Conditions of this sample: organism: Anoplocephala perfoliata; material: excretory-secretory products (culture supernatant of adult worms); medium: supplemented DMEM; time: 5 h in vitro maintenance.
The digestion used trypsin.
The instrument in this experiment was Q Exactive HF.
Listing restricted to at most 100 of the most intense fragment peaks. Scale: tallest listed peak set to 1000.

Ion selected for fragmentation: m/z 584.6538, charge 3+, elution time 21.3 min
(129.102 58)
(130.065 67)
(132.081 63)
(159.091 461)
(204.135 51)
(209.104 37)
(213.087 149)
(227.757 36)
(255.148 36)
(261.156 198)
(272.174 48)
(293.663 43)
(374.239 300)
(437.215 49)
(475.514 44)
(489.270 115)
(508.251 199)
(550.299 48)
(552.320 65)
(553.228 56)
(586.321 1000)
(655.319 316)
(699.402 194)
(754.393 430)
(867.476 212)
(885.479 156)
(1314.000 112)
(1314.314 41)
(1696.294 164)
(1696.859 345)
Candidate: VEHAAFVIWLPDLGGK
P(correct): 99%
Error: -0.6 ppm
Matched intensity: 78%
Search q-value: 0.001
Order taken from the database: V1-A4, G15-K16
Ion assignments:
y1-18	129.102
imm(W)	159.091
y2	204.135
int HA	209.104
int PD	213.087
y3	261.156
y6^2	293.663
y4	374.239
b4	437.215
y5	489.270
b5	508.251
y6	586.321
b6	655.319
y7	699.402
b7	754.393
b8	867.476
y8	885.479